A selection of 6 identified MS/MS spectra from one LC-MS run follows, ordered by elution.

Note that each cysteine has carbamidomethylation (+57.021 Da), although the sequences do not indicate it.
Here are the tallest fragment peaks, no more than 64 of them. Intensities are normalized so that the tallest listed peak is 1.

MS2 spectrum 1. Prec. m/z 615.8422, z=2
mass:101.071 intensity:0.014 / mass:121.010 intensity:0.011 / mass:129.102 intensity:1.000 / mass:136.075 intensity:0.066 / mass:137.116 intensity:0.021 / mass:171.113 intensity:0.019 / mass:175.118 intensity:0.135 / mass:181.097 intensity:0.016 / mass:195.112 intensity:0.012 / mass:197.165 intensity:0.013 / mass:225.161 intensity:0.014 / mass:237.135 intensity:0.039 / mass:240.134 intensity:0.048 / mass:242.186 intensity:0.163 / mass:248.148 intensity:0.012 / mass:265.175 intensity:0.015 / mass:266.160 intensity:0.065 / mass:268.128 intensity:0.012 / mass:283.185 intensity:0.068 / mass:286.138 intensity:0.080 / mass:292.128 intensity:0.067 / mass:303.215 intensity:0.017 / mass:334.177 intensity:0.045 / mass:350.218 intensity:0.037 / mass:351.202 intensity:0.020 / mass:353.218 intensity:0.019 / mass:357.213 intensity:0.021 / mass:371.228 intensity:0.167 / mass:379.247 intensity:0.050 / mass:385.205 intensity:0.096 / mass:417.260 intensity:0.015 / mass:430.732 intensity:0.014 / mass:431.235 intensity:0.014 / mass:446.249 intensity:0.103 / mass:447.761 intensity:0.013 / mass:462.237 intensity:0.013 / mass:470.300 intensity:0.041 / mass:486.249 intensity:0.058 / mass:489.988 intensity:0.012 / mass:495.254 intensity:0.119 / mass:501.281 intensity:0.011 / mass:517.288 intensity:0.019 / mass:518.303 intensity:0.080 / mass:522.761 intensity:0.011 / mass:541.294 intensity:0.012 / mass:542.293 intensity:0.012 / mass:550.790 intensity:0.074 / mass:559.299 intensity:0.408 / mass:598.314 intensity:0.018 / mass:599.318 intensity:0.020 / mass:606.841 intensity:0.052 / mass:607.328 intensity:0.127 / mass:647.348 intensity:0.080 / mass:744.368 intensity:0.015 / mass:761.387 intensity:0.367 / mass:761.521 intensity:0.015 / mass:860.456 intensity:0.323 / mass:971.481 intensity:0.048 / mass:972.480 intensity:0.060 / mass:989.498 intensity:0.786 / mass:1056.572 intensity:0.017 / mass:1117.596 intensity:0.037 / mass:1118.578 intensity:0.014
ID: IKEVNETNKR
ID confidence: very strong, 99%
Annotated peaks: 175.118 is y1 | 303.215 is y2 | 417.260 is y3 | 518.303 is y4 | 647.348 is y5 | 761.387 is y6 | 860.456 is y7 | 430.732 is y7 2+ | 989.498 is y8 | 495.254 is y8 2+ | 1117.596 is y9 | 559.299 is y9 2+ | 242.186 is b2 | 371.228 is b3 | 470.300 is b4 | 1056.572 is b9 | 501.281 is y4-NH3 | 744.368 is y6-NH3 | 971.481 is y8-H2O | 972.480 is y8-NH3 | 486.249 is y8-H2O 2+ | 550.790 is y9-NH3 2+ | 225.161 is b2-NH3 | 353.218 is b3-H2O | 606.841 is precursor-H2O 2+ | 607.328 is precursor-NH3 2+ | 357.213 is internal KEV | 431.235 is y7 2+ 13C

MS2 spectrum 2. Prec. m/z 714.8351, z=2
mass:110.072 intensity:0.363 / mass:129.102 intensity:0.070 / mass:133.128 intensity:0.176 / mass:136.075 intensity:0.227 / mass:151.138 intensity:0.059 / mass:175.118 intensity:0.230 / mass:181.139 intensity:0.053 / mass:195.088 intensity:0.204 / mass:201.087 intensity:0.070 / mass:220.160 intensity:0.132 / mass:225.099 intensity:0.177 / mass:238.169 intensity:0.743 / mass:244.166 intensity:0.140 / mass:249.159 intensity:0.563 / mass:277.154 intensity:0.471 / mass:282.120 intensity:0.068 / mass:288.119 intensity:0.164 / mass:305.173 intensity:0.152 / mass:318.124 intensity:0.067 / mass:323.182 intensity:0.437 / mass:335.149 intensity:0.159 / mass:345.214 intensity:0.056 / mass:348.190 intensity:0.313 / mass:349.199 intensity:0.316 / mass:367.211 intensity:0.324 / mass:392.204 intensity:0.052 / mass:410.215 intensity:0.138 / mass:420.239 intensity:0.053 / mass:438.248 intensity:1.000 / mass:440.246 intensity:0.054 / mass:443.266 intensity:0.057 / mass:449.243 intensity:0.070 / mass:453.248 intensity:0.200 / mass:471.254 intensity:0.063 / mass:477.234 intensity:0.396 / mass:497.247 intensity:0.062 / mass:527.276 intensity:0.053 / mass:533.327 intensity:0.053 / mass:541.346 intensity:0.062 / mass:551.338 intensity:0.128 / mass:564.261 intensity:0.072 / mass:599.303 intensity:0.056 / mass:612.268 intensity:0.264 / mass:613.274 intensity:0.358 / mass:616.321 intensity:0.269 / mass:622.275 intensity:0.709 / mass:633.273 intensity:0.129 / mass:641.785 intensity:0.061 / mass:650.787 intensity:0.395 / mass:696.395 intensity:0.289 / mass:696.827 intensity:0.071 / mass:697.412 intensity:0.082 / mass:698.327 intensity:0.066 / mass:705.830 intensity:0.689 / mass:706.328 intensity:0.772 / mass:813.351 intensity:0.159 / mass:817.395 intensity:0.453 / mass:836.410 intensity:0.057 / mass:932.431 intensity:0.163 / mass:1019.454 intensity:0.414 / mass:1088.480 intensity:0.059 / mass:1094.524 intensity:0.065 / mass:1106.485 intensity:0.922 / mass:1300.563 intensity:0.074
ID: KGHSSDSNPAICR
ID confidence: very strong, 99%
Annotated peaks: 175.118 is y1 | 335.149 is y2 | 616.321 is y5 | 817.395 is y7 | 932.431 is y8 | 1019.454 is y9 | 1106.485 is y10 | 622.275 is y11 2+ | 1300.563 is y12 | 650.787 is y12 2+ | 323.182 is b3 | 410.215 is b4 | 497.247 is b5 | 612.268 is b6 | 813.351 is b8 | 1094.524 is b11 | 318.124 is y2-NH3 | 599.303 is y5-NH3 | 1088.480 is y10-H2O | 613.274 is y11-H2O 2+ | 641.785 is y12-H2O 2+ | 305.173 is b3-H2O | 392.204 is b4-H2O | 705.830 is precursor-H2O 2+ | 706.328 is precursor-NH3 2+ | 195.088 is internal GH | 225.099 is internal HS | 282.120 is internal GHS | 110.072 is imm H

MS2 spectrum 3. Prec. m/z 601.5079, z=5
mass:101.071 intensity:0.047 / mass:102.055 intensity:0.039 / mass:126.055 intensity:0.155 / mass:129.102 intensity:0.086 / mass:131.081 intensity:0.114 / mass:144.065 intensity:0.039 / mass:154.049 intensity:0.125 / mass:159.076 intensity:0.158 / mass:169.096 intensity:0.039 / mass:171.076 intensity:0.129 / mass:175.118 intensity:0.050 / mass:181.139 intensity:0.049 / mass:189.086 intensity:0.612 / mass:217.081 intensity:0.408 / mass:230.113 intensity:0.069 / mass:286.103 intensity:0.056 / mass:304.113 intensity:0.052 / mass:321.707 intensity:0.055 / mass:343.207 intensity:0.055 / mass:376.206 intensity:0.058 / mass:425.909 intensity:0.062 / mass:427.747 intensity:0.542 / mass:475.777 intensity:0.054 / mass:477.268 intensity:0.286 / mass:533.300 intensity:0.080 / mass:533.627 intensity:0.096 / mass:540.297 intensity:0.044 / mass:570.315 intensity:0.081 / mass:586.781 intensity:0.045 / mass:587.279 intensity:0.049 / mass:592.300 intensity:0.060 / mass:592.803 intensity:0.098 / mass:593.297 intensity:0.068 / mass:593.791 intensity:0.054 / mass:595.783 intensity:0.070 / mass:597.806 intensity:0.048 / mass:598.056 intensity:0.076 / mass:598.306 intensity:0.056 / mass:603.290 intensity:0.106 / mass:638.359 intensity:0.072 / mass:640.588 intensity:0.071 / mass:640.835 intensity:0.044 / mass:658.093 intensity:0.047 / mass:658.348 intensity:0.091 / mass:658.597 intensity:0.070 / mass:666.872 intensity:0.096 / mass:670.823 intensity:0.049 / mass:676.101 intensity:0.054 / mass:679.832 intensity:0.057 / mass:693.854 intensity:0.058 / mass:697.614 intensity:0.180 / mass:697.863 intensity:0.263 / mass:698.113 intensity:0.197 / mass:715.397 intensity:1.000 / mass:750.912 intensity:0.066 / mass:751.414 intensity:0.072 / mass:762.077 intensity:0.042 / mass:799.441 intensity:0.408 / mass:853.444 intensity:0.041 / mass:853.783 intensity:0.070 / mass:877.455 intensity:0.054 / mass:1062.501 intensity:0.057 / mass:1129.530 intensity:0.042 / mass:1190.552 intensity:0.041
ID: SESAASSTGKEDKQPAPGPVEKPPREPAR
ID confidence: strong, 90%
Annotated peaks: 175.118 is y1 | 343.207 is y3 | 475.777 is y8 2+ | 540.297 is y9 2+ | 638.359 is y11 2+ | 425.909 is y11 3+ | 666.872 is y12 2+ | 715.397 is y13 2+ | 477.268 is y13 3+ | 750.912 is y14 2+ | 799.441 is y15 2+ | 533.300 is y15 3+ | 853.444 is y24 3+ | 217.081 is b2 | 304.113 is b3 | 658.348 is y12-NH3 2+ | 286.103 is b3-H2O | 189.086 is a2 | 131.081 is internal SA-CO | 159.076 is internal SA | 169.096 is internal PA | 230.113 is internal SAA | 101.071 is imm Q | 102.055 is imm E | 751.414 is y14 2+ 13C | 853.783 is y24 3+ 13C

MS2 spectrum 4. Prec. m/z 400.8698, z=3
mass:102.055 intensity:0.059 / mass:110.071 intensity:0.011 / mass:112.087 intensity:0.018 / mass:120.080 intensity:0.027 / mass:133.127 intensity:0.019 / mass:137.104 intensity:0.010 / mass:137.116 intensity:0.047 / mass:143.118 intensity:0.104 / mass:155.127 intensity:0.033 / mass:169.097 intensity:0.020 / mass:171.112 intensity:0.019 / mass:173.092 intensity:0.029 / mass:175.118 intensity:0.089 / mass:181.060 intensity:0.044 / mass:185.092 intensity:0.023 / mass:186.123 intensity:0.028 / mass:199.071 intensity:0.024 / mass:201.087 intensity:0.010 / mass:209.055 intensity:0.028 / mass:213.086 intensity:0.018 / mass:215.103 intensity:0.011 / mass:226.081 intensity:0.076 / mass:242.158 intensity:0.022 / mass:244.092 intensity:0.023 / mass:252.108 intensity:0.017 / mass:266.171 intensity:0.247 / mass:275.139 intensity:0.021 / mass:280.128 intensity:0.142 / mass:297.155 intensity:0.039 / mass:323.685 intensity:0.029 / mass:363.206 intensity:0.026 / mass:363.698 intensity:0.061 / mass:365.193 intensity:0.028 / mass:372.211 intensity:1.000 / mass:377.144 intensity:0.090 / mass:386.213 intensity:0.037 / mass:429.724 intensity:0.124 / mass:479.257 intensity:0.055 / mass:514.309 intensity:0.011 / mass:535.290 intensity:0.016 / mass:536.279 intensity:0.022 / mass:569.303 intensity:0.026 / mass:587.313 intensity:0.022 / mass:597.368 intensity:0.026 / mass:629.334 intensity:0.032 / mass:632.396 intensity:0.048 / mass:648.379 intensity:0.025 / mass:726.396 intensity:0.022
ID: ENVDPDSLRR
ID confidence: very strong, 99%
Annotated peaks: 175.118 is y1 | 266.171 is y4 2+ | 323.685 is y5 2+ | 372.211 is y6 2+ | 429.724 is y7 2+ | 479.257 is y8 2+ | 536.279 is y9 2+ | 244.092 is b2 | 514.309 is y4-NH3 | 629.334 is y5-NH3 | 363.206 is y6-H2O 2+ | 363.698 is y6-NH3 2+ | 226.081 is b2-H2O | 102.055 is a1 | 185.092 is internal DP-CO | 213.086 is internal DP | 215.103 is internal VD | 569.303 is internal PDSLR | 112.087 is imm R-NH3

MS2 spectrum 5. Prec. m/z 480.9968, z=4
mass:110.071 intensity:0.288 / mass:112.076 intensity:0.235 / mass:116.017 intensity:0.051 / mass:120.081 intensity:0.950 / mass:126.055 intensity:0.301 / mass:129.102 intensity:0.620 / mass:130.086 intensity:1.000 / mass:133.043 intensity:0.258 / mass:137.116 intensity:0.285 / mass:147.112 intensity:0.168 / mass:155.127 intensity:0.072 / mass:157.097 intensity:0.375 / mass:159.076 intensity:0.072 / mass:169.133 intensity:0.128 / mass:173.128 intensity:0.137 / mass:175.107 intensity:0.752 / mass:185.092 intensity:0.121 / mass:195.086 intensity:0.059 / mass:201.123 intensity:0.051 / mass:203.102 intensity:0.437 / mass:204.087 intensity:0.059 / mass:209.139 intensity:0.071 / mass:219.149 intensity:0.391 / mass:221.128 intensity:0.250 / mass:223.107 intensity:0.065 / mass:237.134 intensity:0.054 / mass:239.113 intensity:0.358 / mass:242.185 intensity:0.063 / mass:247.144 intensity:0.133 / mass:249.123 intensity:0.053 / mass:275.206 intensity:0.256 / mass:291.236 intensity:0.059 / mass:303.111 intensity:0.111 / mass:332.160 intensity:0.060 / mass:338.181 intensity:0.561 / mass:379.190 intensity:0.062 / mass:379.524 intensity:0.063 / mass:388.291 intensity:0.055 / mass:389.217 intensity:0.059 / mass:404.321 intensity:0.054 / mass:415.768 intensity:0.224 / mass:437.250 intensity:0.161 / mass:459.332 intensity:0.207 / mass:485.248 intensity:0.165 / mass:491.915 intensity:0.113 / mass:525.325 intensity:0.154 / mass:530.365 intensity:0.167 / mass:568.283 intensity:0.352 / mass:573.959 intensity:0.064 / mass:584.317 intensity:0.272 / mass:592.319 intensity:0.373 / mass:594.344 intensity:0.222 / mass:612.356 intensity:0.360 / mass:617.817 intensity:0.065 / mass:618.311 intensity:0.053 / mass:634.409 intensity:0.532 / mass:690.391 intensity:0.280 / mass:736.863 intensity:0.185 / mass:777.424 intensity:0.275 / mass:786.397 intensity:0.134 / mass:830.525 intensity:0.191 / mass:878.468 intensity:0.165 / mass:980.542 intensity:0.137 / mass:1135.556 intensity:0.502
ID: TTFVTHVPCTSCAAIKK
ID confidence: very strong, 99%
Annotated peaks: 147.112 is y1 | 275.206 is y2 | 388.291 is y3 | 459.332 is y4 | 530.365 is y5 | 690.391 is y6 | 777.424 is y7 | 389.217 is y7 2+ | 878.468 is y8 | 1135.556 is y10 | 568.283 is y10 2+ | 379.190 is y10 3+ | 617.817 is y11 2+ | 736.863 is y13 2+ | 786.397 is y14 2+ | 203.102 is b2 | 129.102 is y1-H2O | 130.086 is y1-NH3 | 185.092 is b2-H2O | 332.160 is b3-H2O | 175.107 is a2 | 173.128 is internal VT-CO | 201.123 is internal VT | 209.139 is internal HV-CO | 219.149 is internal FV-CO | 221.128 is internal TF-CO | 237.134 is internal HV | 239.113 is internal TH | 242.185 is internal IK | 247.144 is internal FV | 249.123 is internal TF | 303.111 is internal CAA | 338.181 is internal VTH | 437.250 is internal VTHV | 485.248 is internal FVTH | 110.071 is imm H | 120.081 is imm F | 133.043 is imm C(cam) | 379.524 is y10 3+ 13C

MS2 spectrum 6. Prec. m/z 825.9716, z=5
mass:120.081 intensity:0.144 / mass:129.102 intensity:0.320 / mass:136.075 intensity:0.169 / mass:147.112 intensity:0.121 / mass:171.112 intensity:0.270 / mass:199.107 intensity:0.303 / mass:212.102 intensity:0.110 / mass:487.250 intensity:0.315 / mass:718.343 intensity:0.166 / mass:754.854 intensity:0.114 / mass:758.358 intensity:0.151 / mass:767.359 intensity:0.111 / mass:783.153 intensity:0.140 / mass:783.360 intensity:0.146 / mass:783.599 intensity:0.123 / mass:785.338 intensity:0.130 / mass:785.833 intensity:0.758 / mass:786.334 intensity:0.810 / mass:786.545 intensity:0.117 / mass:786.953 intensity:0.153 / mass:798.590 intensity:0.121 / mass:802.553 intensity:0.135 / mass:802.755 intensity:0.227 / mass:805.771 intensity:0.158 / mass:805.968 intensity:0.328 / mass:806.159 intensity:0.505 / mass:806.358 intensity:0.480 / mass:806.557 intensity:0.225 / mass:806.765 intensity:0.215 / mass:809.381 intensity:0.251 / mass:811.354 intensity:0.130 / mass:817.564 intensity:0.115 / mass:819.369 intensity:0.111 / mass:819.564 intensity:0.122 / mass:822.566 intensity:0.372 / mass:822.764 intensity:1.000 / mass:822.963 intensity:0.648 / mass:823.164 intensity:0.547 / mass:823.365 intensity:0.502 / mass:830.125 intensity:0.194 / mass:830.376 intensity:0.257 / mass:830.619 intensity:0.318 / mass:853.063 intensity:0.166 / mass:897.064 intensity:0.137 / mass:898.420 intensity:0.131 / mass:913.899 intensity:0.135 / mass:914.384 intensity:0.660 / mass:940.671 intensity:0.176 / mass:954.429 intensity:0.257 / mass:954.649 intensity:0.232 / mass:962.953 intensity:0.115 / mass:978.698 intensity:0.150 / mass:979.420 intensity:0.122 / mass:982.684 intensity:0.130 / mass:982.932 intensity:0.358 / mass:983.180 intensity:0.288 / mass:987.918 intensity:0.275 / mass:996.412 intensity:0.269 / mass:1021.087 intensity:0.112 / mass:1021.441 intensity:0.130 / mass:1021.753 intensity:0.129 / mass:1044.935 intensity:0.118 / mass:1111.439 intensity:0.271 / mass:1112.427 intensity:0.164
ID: TPNGPNIDKKEEDLEDKNNFGAEPPHQN(+0.98)GECYPNEK
ID confidence: strong, 90%
Annotated peaks: 147.112 is y1 | 487.250 is y4 | 996.412 is y8 | 1111.439 is y9 | 785.833 is y13 2+ | 914.384 is y16 2+ | 987.918 is y17 2+ | 1044.935 is y18 2+ | 1021.087 is y26 3+ | 199.107 is b2 | 809.381 is b8 | 898.420 is b16 2+ | 129.102 is y1-H2O | 979.420 is y17-NH3 2+ | 171.112 is a2 | 822.566 is precursor-NH3 5+ | 120.081 is imm F | 136.075 is imm Y | 786.334 is y13 2+ 13C | 822.764 is precursor-NH3 5+ 13C | 822.963 is precursor-NH3 5+ 13C2 | 823.164 is precursor-NH3 5+ 13C3

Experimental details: The biological source of the sample is Homo sapiens. Protease for the digest: trypsin. Ion dissociation was performed by HCD.